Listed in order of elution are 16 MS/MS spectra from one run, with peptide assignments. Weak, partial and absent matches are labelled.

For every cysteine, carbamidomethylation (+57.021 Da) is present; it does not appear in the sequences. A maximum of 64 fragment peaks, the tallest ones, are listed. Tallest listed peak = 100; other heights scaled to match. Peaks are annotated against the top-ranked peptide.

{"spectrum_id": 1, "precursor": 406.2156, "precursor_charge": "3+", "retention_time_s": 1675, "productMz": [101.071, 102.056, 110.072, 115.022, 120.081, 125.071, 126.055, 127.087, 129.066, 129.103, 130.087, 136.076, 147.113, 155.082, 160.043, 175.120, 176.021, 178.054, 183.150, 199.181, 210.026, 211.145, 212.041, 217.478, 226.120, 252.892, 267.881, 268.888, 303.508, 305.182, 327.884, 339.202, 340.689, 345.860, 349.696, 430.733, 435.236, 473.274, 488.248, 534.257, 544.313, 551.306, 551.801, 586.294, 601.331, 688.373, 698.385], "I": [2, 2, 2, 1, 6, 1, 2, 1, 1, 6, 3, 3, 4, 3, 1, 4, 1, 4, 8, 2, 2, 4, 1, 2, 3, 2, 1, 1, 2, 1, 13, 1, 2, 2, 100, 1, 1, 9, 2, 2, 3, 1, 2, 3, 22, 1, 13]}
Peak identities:
101.071,a2
129.066,b2
129.103,y1-H2O
130.087,y1-NH3
147.113,y1
430.733,y8++
488.248,y9++
688.373,y6
Peptide: GALDTAGVNN[+0.9840]RK
Certainty: tentative
Other possibilities: GALDTAGVN[+0.9840]NRK (doubtful)

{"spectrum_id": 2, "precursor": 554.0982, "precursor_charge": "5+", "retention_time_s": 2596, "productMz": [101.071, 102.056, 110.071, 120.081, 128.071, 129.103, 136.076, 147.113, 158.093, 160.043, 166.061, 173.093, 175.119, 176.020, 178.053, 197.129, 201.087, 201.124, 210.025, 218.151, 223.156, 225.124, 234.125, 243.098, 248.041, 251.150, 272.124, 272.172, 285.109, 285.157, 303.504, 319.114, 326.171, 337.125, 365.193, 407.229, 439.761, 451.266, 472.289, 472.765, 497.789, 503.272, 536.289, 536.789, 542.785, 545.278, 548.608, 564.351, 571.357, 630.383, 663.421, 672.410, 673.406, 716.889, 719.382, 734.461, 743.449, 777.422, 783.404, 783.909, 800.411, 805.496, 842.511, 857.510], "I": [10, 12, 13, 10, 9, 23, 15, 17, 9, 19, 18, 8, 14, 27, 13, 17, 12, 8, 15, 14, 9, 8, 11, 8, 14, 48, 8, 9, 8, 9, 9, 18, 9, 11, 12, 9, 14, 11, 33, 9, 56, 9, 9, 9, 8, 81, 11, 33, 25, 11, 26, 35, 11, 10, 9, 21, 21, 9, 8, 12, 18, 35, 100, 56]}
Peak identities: none made
Peptide: not identified

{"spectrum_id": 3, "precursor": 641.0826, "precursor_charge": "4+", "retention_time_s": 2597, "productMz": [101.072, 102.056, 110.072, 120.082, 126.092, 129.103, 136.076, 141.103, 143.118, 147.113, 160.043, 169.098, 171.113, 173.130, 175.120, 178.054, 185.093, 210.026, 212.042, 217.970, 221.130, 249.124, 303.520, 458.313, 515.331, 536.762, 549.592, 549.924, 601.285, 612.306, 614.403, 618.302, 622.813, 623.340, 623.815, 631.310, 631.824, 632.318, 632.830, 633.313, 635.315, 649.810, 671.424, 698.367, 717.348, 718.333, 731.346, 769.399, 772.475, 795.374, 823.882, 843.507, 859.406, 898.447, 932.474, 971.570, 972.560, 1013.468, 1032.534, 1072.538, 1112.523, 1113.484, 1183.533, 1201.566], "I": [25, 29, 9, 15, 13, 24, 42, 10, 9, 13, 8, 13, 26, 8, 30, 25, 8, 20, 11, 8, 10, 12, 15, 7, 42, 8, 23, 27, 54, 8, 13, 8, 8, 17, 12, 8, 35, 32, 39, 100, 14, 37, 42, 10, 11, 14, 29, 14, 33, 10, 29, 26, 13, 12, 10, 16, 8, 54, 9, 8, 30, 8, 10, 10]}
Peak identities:
101.072,imm(Q)
102.056,imm(E)
110.072,imm(H)
136.076,imm(Y)
143.118,internal-AV-CO
171.113,internal-AV
175.120,y1
185.093,internal-PS
458.313,y4
515.331,y5
536.762,b10++
549.592,b15+++
549.924,b15+++ M+1
601.285,b11++
614.403,y6
623.340,y13-NH3++
649.810,b12++
671.424,y7
718.333,b6
731.346,b13++
772.475,y8
795.374,b14++
823.882,b15++
843.507,y9
859.406,b16++
971.570,y11
1072.538,b10
1201.566,b11
Peptide: IESHNHPSAVEPYQGAATGVGGIIR as its M+1 isotope
Certainty: confident
Other possibilities: none found
Elemental formula: C111H174N34O36

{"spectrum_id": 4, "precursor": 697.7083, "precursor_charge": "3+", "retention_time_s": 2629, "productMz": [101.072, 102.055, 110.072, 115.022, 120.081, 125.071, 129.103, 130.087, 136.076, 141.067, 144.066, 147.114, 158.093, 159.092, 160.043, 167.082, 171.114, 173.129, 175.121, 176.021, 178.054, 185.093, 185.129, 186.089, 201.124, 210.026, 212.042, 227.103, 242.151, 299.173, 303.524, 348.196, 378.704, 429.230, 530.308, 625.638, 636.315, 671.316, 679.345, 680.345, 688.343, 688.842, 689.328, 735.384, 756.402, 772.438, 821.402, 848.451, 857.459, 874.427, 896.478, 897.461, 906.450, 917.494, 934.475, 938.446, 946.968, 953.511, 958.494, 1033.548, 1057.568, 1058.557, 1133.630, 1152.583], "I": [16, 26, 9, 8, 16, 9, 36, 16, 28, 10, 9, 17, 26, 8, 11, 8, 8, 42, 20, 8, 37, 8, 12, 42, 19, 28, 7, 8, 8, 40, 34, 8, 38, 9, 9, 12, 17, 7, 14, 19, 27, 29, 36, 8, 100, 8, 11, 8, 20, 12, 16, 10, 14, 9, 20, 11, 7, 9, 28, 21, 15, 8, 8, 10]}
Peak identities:
102.055,imm(E)
110.072,imm(H)
158.093,a2
175.121,y1
186.089,b2
242.151,internal-IAG
299.173,b3
378.704,y7++
429.230,y8++
530.308,y5
756.402,y7
821.402,b9
857.459,y8
896.478,y18++
934.475,b10
958.494,y9
1033.548,b11
1057.568,y10
Peptide: NAIAGADHAIVVTTPENAAVR as its M+1 isotope
Certainty: confident
Other possibilities: none found
Elemental formula: C89H148N28O30

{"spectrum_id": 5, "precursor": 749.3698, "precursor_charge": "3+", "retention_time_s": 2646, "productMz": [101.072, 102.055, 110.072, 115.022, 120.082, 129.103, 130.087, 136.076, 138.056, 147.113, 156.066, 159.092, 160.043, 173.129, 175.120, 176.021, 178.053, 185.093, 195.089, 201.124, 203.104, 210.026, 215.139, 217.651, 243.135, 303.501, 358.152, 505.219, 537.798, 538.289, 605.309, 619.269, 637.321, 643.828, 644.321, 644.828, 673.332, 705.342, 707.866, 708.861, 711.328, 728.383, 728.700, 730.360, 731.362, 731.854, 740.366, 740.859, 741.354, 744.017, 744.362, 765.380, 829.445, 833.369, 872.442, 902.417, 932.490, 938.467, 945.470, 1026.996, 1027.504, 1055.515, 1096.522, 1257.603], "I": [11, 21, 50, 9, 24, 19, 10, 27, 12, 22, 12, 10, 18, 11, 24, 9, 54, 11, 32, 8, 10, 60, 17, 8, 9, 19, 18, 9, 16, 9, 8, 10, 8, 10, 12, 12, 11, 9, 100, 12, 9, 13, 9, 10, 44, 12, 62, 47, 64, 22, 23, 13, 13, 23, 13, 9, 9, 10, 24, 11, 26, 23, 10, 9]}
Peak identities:
110.072,imm(H)
120.082,imm(F)
136.076,imm(Y)
175.120,y1
195.089,b2
358.152,b3
505.219,b4
605.309,y5
619.269,b5
833.369,b7
1027.504,b19-H2O++
Peptide: HGYFNVDPKDSAPGRPAFN[+0.9840]R
Certainty: tentative
Other possibilities: HGYFNVDPKDSAPGRPAFNR as its M+1 isotope (doubtful)

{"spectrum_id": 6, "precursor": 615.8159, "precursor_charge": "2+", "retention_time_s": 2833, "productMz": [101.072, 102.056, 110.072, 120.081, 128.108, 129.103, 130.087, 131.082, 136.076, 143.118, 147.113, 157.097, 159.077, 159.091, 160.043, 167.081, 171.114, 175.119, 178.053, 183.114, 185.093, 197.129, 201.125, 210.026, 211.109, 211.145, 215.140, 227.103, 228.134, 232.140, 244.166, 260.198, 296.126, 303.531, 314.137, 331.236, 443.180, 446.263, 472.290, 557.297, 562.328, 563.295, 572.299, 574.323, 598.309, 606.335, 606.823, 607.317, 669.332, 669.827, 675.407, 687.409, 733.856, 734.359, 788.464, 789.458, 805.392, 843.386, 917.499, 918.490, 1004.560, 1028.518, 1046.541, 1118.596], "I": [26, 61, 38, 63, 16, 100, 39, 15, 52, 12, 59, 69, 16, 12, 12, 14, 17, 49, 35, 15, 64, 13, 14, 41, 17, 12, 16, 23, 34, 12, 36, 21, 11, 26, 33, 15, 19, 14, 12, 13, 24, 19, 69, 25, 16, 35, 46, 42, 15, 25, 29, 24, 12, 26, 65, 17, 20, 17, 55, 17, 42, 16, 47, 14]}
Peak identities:
101.072,imm(Q)
102.056,imm(E)
129.103,y1-H2O
130.087,y1-NH3
147.113,y1
157.097,a2
167.081,b2-H2O
185.093,b2
260.198,y2
296.126,b3-H2O
314.137,b3
331.236,y3
443.180,b4
446.263,y4
557.297,y5-NH3
574.323,y5
687.409,y6
788.464,y7
917.499,y8
1046.541,y9
Peptide: [+26.0157]-SAEETLQDALK
Certainty: leaning
Other possibilities: none found

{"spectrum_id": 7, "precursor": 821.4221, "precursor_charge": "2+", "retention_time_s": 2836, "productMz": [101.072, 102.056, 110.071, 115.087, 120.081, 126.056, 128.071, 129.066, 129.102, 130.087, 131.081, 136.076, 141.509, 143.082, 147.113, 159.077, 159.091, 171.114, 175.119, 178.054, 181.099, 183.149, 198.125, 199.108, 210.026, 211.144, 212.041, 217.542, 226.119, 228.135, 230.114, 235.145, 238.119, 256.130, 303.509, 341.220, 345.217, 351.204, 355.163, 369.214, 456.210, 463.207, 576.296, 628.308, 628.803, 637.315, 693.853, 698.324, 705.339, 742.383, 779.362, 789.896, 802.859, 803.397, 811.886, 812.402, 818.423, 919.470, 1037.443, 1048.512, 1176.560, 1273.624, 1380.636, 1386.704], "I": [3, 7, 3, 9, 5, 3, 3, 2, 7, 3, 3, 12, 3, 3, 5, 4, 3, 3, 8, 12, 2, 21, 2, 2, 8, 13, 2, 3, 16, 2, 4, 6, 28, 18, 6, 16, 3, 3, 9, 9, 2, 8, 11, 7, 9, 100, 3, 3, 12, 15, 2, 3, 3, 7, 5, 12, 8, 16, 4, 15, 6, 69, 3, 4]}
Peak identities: none made
Peptide: no confident match

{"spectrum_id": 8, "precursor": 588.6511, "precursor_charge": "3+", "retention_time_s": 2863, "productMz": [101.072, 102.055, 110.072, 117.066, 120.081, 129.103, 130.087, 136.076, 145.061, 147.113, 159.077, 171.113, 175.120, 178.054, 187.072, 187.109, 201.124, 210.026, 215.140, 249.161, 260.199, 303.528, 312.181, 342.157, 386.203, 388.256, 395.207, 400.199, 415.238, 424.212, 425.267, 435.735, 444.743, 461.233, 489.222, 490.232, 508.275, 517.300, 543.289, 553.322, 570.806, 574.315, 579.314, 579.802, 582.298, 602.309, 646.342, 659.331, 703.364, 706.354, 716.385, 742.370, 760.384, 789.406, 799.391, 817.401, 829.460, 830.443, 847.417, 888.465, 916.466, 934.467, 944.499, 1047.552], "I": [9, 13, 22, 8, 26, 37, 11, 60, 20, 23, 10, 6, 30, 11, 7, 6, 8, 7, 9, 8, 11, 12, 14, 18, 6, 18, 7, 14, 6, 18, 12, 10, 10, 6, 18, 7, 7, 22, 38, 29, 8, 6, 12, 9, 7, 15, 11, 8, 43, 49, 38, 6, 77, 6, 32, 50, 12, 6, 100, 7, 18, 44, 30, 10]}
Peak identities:
101.072,imm(Q)
110.072,imm(H)
136.076,imm(Y)
175.120,y1
312.181,y2
415.238,y6++
425.267,y3
543.289,b5
553.322,y4
602.309,y9-NH3++
659.331,y10-H2O++
706.354,b6
716.385,y5
934.467,b8
944.499,y7
1047.552,b9
Peptide: RLGTDYIDLYQIHR as its M+1 isotope
Certainty: confident
Other possibilities: none found
Elemental formula: C79H123N23O23

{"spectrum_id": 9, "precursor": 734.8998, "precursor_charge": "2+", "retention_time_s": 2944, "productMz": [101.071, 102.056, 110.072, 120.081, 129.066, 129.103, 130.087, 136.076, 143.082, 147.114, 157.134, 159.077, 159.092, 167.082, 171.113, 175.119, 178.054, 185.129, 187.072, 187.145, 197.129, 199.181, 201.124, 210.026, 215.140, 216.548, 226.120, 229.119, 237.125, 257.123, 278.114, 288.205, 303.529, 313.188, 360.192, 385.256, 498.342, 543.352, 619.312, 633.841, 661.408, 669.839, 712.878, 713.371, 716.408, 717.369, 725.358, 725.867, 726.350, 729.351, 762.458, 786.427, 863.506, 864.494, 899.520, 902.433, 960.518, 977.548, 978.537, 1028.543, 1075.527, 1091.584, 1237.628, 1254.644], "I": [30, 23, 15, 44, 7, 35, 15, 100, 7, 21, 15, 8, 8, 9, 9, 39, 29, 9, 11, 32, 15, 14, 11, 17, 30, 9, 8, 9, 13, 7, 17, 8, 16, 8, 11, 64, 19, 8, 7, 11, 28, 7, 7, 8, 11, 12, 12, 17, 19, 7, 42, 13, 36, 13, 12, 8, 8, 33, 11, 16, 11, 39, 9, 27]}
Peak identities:
136.076,imm(Y)
175.119,y1
187.145,a2
197.129,b2-H2O
215.140,b2
278.114,internal-YN
288.205,y2
360.192,b3-H2O
385.256,y3
498.342,y4
619.312,y10-NH3++
661.408,y5
669.839,y11-NH3++
762.458,y6
863.506,y7
960.518,y8-NH3
977.548,y8
1091.584,y9
1237.628,y10-NH3
1254.644,y10
Peptide: ITYNNTTYLPIR
Certainty: confident
Other possibilities: none found
Elemental formula: C67H105N17O20

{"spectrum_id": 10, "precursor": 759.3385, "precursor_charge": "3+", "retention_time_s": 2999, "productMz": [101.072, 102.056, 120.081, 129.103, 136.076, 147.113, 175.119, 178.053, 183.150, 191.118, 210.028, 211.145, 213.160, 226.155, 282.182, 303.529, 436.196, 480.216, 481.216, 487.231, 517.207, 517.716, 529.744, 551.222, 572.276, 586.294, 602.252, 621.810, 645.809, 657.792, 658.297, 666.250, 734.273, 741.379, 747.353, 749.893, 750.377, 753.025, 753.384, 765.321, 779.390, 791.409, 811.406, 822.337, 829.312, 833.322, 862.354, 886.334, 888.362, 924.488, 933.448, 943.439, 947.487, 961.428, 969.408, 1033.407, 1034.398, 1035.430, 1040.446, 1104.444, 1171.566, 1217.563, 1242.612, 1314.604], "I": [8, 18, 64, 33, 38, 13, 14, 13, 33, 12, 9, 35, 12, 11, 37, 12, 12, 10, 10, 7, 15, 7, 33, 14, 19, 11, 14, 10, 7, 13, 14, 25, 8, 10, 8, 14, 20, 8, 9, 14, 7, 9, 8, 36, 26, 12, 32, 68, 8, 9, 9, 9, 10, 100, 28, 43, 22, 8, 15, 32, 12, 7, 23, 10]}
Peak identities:
102.056,imm(E)
120.081,imm(F)
136.076,imm(Y)
175.119,y1
183.150,internal-PL-CO
211.145,internal-PL
226.155,b2
282.182,internal-PLA
436.196,y3
481.216,b9++
517.207,y8++
529.744,b10++
551.222,y4
586.294,b11++
602.252,y5-CH4SO
621.810,b12++
657.792,y11++
658.297,y11++ M+1
666.250,y5
765.321,y6-CH4SO
822.337,y7-CH4SO
829.312,y6
862.354,b8
886.334,y7
961.428,b9
969.408,y8-CH4SO
1033.407,y8
1040.446,y9-CH4SO
1104.444,y9
1171.566,b11
1242.612,b12
1314.604,y11
Peptide: KPGGDYEDVPLAFGYDDNM[+15.9949]R as its M+1 isotope
Certainty: confident
Other possibilities: none found
Elemental formula: C99H143N25O35S

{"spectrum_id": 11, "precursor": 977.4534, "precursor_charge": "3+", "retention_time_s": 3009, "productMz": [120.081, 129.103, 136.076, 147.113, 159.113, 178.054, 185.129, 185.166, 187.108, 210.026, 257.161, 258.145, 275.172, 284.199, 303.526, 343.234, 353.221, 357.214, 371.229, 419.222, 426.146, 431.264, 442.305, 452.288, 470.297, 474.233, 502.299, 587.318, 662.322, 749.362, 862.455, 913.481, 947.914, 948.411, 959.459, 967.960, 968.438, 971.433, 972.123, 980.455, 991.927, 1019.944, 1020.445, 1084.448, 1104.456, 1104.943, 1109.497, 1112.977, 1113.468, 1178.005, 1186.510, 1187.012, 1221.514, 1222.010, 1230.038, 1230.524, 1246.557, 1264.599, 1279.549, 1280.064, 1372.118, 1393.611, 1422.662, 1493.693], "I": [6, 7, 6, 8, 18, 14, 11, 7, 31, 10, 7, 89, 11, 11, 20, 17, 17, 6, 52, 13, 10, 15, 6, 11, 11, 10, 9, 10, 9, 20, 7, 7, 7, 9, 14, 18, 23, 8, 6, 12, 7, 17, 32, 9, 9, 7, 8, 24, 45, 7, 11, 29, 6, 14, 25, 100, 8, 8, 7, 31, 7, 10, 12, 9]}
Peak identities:
120.081,imm(F)
129.103,y1-H2O
147.113,y1
159.113,a2
185.129,internal-AI
187.108,b2
257.161,y2-H2O
258.145,b3
275.172,y2
284.199,internal-VAI
343.234,a4
353.221,b4-H2O
357.214,y3-NH3
371.229,b4
431.264,y4
442.305,a5
452.288,b5-H2O
470.297,b5
502.299,y5
947.914,y17++
948.411,y17++ M+1
980.455,y9
1019.944,y19++
1020.445,y19++ M+1
1084.448,y20++
1104.456,y21-NH3++
1109.497,y10
1112.977,y21++
1178.005,y22-NH3++
1186.510,y22++
1187.012,y22++ M+1
1221.514,y23-NH3++
1222.010,y23-NH3++ M+1
1230.038,y23++
1246.557,y11
1279.549,y24++
1393.611,y12
Peptide: SVAIVSFGEGSSNQGDFHEGCNFAGVQK as its M+2 isotope
Certainty: fairly confident
Other possibilities: SVAIVSFGEGSSN[+0.9840]QGDFHEGCNFAGVQK as its M+1 isotope (doubtful)
Elemental formula: C125H186N36O44S

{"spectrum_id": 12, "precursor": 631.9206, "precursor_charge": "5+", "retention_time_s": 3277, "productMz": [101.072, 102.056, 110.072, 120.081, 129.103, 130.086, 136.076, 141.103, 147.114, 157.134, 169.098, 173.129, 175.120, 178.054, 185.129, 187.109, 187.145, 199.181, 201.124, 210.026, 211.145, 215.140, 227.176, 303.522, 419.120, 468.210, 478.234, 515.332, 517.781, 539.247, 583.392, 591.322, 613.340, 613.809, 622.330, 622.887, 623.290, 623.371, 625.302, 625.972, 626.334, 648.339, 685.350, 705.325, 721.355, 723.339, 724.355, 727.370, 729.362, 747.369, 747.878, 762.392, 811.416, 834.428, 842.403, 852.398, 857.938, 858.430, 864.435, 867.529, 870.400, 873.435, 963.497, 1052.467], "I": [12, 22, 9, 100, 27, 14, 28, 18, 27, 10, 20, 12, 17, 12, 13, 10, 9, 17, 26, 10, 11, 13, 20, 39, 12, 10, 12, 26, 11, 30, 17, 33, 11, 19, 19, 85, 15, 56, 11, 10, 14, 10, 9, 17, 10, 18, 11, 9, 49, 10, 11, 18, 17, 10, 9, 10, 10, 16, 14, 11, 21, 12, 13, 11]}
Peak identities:
102.056,imm(E)
110.072,imm(H)
120.081,imm(F)
129.103,y1-H2O
130.086,y1-NH3
141.103,a2
147.114,y1
169.098,b2
468.210,b5
478.234,y4
539.247,b6
591.322,y5
648.339,y17+++
705.325,b8-H2O
723.339,b8
729.362,y19+++
762.392,y20+++
811.416,y21+++
842.403,a9
852.398,b9-H2O
864.435,y7
870.400,b9
963.497,y8
Peptide: APSPDAPSFVNEGDKVHDKTVVCILEAMK as its M+1 isotope
Certainty: fairly confident
Other possibilities: none found
Elemental formula: C137H220N36O45S2

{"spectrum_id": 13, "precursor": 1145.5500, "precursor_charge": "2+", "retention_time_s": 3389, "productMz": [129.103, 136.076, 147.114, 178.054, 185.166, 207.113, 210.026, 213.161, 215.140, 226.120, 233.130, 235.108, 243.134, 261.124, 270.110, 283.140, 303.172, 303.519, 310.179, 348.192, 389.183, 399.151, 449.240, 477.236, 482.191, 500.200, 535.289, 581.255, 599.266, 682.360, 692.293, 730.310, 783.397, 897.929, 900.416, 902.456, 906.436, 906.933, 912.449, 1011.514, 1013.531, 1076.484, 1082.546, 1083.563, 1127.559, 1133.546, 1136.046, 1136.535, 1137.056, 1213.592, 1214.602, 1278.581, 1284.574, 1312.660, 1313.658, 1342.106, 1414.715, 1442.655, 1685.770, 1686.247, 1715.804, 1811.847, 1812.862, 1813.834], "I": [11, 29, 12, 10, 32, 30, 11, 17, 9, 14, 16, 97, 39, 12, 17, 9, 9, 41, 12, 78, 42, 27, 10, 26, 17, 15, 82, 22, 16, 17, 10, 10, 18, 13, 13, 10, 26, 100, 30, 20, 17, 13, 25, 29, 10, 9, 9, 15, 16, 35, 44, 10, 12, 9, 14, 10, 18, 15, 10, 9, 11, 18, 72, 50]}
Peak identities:
129.103,y1-H2O
136.076,imm(Y)
147.114,y1
207.113,a2
235.108,b2
270.110,internal-PGD
310.179,y2
348.192,b3
389.183,internal-PQY
399.151,internal-Q[+0.9840]PGD
449.240,a4
477.236,b4
500.200,internal-PGDET
535.289,y4
599.266,internal-PGDETV
682.360,y5
783.397,y6
897.929,y16-NH3++
906.436,y16++
906.933,y16++ M+1
912.449,y7
1011.514,y8
1082.546,y9
1136.046,p-NH3++
1213.592,y10
1214.602,y10 M+1
1312.660,y11
1313.658,y11 M+1
1811.847,y16
1812.862,y16 M+1
Peptide: AYLQ[+0.9840]PGDETVMAVETFPQYK as its M+2 isotope
Certainty: fairly confident
Other possibilities: none found
Elemental formula: C104H154N22O34S

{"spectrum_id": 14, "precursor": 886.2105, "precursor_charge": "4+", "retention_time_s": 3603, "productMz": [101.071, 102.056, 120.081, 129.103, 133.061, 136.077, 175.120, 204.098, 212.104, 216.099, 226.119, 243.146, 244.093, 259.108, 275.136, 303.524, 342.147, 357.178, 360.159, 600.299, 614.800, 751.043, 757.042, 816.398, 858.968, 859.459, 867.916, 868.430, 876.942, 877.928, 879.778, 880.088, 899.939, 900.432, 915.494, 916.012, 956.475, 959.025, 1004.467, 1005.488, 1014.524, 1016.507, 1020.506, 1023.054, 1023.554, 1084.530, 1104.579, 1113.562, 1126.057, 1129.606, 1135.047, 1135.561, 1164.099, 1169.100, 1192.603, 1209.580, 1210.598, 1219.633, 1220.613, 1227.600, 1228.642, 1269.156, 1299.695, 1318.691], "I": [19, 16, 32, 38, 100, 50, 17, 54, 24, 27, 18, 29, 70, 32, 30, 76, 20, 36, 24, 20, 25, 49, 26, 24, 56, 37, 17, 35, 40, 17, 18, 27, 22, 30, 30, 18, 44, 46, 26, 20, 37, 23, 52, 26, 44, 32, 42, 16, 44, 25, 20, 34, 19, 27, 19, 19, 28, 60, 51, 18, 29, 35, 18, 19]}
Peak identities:
101.071,imm(Q)
102.056,imm(E)
120.081,imm(F)
136.077,imm(Y)
175.120,y1
216.099,a2
244.093,b2
357.178,b3
858.968,y15++
915.494,y16++
959.025,y17++
1004.467,b9
1014.524,y18-NH3++
1023.054,y18++
1023.554,y18++ M+1
1104.579,y19++
1169.100,y20++
1219.633,y21++
1269.156,y22++
1318.691,y23++
Peptide: NEITQM[+15.9949]TAVVTEYQSIFTGAVKNPEKLLDER as its M+1 isotope
Certainty: fairly confident
Other possibilities: none found
Elemental formula: C154H250N40O53S

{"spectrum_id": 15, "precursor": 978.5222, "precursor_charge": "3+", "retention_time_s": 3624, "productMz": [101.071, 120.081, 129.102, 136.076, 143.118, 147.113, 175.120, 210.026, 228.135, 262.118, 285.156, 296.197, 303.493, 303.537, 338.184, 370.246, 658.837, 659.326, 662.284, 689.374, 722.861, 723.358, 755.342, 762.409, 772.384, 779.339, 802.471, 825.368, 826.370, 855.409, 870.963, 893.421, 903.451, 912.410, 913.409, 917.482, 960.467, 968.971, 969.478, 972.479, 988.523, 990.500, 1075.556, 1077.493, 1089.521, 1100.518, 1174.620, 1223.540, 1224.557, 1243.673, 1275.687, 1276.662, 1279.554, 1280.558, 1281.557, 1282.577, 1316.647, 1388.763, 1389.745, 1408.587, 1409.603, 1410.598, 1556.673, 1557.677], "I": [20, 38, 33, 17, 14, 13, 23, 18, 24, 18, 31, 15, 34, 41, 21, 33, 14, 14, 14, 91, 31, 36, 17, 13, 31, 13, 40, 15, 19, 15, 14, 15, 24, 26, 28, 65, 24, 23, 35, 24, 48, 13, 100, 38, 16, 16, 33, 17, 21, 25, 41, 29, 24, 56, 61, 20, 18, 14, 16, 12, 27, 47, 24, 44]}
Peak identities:
101.071,imm(Q)
120.081,imm(F)
175.120,y1
262.118,b2
370.246,internal-AKLG
658.837,b12++
662.284,b6
689.374,y6
722.861,b13++
723.358,b13++ M+1
772.384,b14++
802.471,y7
903.451,b8
917.482,y8
960.467,b9
988.523,y9
1075.556,y10
1089.521,b10
1174.620,y11
1275.687,y12
1316.647,b12
1388.763,y13
Peptide: FNEEAAKLGEQVQVLTVSADLPFAQAR as its M+2 isotope
Certainty: confident
Other possibilities: none found
Elemental formula: C130H207N35O42

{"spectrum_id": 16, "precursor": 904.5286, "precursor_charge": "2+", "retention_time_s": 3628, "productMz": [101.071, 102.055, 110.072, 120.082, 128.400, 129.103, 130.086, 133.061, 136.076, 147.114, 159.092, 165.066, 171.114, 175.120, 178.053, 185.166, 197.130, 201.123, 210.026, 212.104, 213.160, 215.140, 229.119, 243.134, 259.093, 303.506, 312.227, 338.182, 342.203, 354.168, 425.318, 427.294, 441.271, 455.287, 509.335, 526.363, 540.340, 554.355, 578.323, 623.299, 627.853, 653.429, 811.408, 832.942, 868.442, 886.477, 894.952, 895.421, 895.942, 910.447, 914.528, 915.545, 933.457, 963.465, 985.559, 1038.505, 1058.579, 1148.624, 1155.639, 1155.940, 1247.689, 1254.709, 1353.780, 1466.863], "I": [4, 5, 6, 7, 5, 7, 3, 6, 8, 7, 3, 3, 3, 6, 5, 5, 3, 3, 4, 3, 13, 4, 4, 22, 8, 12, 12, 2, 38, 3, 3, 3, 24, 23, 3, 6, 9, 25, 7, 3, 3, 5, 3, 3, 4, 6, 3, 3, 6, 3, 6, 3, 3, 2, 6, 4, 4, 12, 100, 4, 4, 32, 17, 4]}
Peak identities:
102.055,imm(E)
175.120,y1
185.166,internal-VL-CO
197.130,internal-VP
213.160,internal-VL
215.140,a2
243.134,b2
259.093,internal-EE
312.227,internal-VLV
342.203,b3
427.294,a4
455.287,b4
526.363,a5
554.355,b5
578.323,y10++
627.853,y11++
653.429,b6
1058.579,y9
1155.639,y10
1254.709,y11
1353.780,y12
1466.863,y13
Peptide: VE[+14.0157]VLVVPTNEELLIAR
Certainty: tentative
Other possibilities: none found

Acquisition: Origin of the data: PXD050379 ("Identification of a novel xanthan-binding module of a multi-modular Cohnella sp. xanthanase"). Source organism: Cohnella sp. Proteins were proteolysed with trypsin. Peptides were fragmented with HCD and the spectra were recorded on Q Exactive HF.